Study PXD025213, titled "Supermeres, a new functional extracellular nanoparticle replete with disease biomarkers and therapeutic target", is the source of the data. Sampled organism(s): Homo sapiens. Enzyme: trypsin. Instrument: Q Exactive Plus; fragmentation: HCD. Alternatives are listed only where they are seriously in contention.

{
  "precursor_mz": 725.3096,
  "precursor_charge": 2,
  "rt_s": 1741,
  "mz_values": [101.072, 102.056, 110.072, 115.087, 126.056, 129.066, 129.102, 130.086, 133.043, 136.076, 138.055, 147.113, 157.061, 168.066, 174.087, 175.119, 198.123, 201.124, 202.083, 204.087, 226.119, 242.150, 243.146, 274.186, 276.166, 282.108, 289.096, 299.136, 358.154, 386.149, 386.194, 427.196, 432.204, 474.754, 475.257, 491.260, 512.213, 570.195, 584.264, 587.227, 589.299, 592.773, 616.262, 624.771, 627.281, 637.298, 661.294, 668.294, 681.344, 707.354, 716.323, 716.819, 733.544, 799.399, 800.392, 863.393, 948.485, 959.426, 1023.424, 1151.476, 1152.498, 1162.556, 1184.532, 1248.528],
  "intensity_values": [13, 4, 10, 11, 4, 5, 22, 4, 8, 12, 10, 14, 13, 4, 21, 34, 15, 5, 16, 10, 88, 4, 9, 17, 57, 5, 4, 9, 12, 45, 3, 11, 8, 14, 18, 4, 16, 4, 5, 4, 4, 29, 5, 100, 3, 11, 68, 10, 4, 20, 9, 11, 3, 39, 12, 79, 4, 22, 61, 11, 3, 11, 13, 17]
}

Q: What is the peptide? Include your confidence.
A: NSPQC[+57.0215]PESM[+15.9949]EVR
Certainty: confident, 99%

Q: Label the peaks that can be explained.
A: y10^2 = 624.771, y7 = 863.393, y8 = 1023.424, int PQC[+57.0215] = 386.149, y7-64 = 799.399, y1 = 175.119, y10-64^2 = 592.773, y8-64 = 959.426, a2 = 174.087, y10 = 1248.528, y2 = 274.186, b2 = 202.083, y8^2 = 512.213, immonium Q = 101.072, y10-64 = 1184.532, b4 = 427.196, y5 = 637.298, y9 = 1151.476, y11^2 = 668.294, b3 = 299.136, y7^2 = 432.204, immonium C(cam) = 133.043, y10-17^2 = 616.262, b3-17 = 282.108, immonium E = 102.056, b5 = 587.227, b5-17 = 570.195

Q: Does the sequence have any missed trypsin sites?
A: No, none.

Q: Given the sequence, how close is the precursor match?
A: The calculated m/z is 725.3085, so the error is +1.5 ppm.

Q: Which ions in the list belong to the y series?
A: y1, y2, y5, y7, y8, y9, y10 and y11.

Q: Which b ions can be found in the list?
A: b2, b3, b4 and b5.